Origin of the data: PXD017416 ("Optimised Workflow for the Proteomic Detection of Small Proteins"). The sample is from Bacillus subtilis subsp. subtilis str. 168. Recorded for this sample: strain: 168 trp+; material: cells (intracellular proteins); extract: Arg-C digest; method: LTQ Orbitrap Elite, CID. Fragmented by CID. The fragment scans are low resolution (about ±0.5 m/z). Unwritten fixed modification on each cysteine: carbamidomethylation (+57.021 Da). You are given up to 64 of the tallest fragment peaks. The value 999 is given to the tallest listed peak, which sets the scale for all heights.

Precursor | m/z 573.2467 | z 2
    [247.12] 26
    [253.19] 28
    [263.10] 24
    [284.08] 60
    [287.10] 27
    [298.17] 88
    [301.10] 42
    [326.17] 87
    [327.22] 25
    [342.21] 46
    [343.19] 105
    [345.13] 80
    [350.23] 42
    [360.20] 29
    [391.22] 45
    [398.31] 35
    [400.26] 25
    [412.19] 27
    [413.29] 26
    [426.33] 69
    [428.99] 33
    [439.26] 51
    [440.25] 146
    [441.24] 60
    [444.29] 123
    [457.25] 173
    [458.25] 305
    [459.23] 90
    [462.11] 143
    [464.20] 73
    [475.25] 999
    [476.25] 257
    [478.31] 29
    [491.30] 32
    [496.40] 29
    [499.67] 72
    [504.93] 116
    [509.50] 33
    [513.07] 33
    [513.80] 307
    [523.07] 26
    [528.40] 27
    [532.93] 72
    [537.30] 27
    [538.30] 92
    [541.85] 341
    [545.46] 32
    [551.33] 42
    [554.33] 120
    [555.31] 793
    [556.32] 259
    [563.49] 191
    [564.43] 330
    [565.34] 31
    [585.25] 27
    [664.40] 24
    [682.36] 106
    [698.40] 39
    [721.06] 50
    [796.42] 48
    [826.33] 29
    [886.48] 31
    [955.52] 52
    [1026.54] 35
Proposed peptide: YGENPHQEAT
Estimated confidence: 99%
Chemical formula: C48H68N14O19
Theoretical neutral mass: 1144.4785 Da
Error: +0.3 ppm
Bond coverage: 7 of 9
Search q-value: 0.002
Protein: Bifunctional purine biosynthesis protein PurH (purH, P12048)
Residues: 215-224
Protein's organism: Bacillus subtilis
Measured neutral mass: 1144.479 Da
Cleavage: one end was not made by the enzyme
Labelled peaks: 350.23 (b3); 464.20 (b4); 513.80 (b9^2); 564.43 (parent-H2O^2); 585.25 (y5); 664.40 (y6-H2O); 682.36 (y6); 698.40 (b6); 796.42 (y7); 826.33 (b7); 955.52 (b8); 1026.54 (b9)